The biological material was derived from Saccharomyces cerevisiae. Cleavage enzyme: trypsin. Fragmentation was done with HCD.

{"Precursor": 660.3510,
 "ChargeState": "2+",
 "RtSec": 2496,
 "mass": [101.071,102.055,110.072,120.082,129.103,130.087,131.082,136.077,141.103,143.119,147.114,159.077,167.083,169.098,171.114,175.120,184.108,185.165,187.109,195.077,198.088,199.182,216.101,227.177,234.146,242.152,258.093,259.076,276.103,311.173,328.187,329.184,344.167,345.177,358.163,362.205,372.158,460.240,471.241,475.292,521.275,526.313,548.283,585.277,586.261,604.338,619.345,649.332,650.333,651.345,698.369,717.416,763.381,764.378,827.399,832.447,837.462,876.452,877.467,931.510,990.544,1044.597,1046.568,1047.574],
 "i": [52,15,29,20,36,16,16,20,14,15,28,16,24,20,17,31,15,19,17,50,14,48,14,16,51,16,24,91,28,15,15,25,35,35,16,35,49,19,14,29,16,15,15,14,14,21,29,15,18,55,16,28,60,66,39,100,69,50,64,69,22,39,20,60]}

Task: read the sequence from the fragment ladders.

The precursor is at m/z 660.3510, its charge is 2+, and its neutral mass is 1318.687 Da.

y fragments, read from the C-terminus, starting with one water and one proton (19.018):
y1 147.114: +128.096 = K
y2 234.146: +87.032 = S
y3 362.205: +128.059 = Q
y4 475.292: +113.087 = L/I
y5 604.338: +129.046 = E
y6 717.416: +113.078 = L/I
y7 832.447: +115.031 = D
y8 931.510: +99.063 = V
y9 1044.597: +113.087 = L/I
Delta mass, final y ion to intact peptide (MH+): 275.10 = tentatively M(+15.99) + Q, order unknown

What the steps support is [275.10 Da]LVDLELQSK; they leave the rest open. Any L could be I.

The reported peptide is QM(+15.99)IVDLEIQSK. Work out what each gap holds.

275.10 Da is QM(+15.99), whose residues add up to 275.094.
Peptide mass: 1318.680 Da (calculated).

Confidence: high, 99%
Peak assignments:
ion	m/z
y1	147.114
y2	234.146
y3	362.205
y4	475.292
y5	604.338
y6	717.416
y7	832.447
y8	931.510
y9	1044.597
b2	276.103
y1-H2O	129.103
y1-NH3	130.087
y3-NH3	345.177
b2-H2O	258.093
b2-NH3	259.076
b3-NH3	372.158
b5-H2O	585.277
b5-NH3	586.261
b6-H2O	698.369
b7-H2O	827.399
a1	101.071
parent-H2O++	651.345
int QS-H2O	198.088
int QS	216.101
int IQ	242.152
int IQS-H2O	311.173
int IVD	328.187
int IQS	329.184
int DLE	358.163
imm(E)	102.055